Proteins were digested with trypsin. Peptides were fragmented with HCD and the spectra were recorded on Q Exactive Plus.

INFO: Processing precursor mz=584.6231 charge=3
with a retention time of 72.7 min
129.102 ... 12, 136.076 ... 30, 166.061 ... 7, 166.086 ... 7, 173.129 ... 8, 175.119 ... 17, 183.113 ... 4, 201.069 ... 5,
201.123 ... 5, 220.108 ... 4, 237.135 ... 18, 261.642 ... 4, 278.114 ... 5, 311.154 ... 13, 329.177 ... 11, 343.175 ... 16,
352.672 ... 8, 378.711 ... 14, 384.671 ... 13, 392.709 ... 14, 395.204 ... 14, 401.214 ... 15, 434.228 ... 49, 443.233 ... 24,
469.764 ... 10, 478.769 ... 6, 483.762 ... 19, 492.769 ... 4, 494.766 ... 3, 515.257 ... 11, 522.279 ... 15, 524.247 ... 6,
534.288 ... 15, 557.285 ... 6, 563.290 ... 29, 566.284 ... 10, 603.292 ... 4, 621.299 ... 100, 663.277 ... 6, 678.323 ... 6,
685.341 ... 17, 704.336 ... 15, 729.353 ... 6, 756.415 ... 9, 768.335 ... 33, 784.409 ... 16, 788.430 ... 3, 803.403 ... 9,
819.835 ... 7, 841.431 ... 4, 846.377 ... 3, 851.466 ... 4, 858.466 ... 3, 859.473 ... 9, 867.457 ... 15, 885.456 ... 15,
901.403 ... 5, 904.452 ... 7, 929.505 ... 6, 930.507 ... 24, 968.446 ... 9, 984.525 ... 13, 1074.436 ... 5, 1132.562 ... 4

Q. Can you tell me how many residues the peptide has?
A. Residue count: 14.

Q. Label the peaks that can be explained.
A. 175.119 [y1], 395.204 [y3], 524.247 [y4], 621.299 [y5], 311.154 [y5++], 768.335 [y6], 384.671 [y6++], 968.446 [y8], 522.279 [b4], 261.642 [b4++], 685.341 [b5], 343.175 [b5++], 784.409 [b6], 392.709 [b6++], 885.456 [b7], 443.233 [b7++], 984.525 [b8], 492.769 [b8++], 566.284 [b9++], 603.292 [y5-H2O], 704.336 [y6-CH4SO], 352.672 [y6-CH4SO++], 803.403 [y7-CH4SO], 904.452 [y8-CH4SO], 434.228 [b7-H2O++], 483.762 [b8-H2O++], 557.285 [b9-H2O++], 756.415 [a6], 563.290 [precursor-CH4SO+++], 173.129 [int. VT-CO], 183.113 [int. VT-H2O], 201.123 [int. VT], 136.076 [imm Y]

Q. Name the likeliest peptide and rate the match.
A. VRHEYVTVM[Oxidation]PEGYR
ID confidence: secure, 99%
Other candidates: none found

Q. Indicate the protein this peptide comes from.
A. Transcription elongation factor SPT6 (Spt6, Q9W420), residues 1491 to 1504; it is shared, with other genes numbering 1.